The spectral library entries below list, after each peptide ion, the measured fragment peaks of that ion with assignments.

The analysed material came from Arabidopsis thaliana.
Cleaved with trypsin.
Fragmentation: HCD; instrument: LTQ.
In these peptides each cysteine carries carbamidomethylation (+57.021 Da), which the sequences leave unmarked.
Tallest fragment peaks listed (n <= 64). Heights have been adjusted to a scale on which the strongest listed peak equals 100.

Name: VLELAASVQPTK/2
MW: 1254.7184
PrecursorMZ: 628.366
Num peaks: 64
101.071 19 immonium Q
110.071 19
120.081 66
129.102 97 y1-H2O+
130.086 36 y1-NH3+
136.075 81
145.061 22
147.112 83 y1+
157.097 27
159.092 27
170.092 27
171.113 19
173.128 47
175.119 46
181.060 43
185.164 100 a2+
197.128 17
198.087 22
199.107 27
201.123 29
213.159 84 b2+
215.139 22
226.118 17
228.134 26
243.133 29
244.130 27
249.159 55
262.085 60
277.153 21
278.153 32
283.142 27
294.180 77
298.177 19
301.150 29
316.149 19
319.105 20
342.202 44 b3+
345.213 72 y3+
409.208 21
449.751 17
498.279 25
538.249 35
552.241 23
637.318 31
659.375 25 y6+
665.328 26
677.375 17
708.869 18
709.370 41
730.408 40 y7+
741.368 25
750.400 19
787.413 33
801.445 55 y8+
819.415 23
824.392 21
840.391 21
865.427 28
914.526 27 y9+
976.465 17
980.507 24
993.488 17
994.493 18
1043.572 32 y10+
Confidence: 0.99

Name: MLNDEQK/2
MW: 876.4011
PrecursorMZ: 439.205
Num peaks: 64
102.055 9 immonium E
104.053 36 immonium M
110.072 24
113.071 17
115.050 8
115.087 8
120.081 10
129.102 100 y1-H2O+
130.086 32 y1-NH3+
131.082 7
133.061 8
136.075 19
141.065 28
143.117 11
147.112 67 y1+
156.077 8
158.092 81
159.076 26
171.076 7
171.149 8
172.116 20
175.119 26
183.149 11
186.087 52
198.086 8
199.144 8
209.102 9
211.143 10
217.136 70 a2+
223.106 11
226.118 14
230.114 14
240.134 15
244.166 8
245.130 9 b2+
251.102 7
257.159 8 y2-H2O+
258.098 8
258.144 30 y2-NH3+
265.117 7
268.129 8
275.169 11 y2+
276.155 26
285.155 25
288.202 9
386.201 10 y3-H2O+
387.188 11 y3-NH3+
394.175 8
405.200 7
421.205 11
429.733 8
492.228 40
555.263 8
591.298 57
618.364 7
633.281 33 y5+
664.313 23
687.377 9
690.368 34
746.364 23 y6+
747.394 18
771.383 8
772.390 8
824.436 7
Confidence: 0.90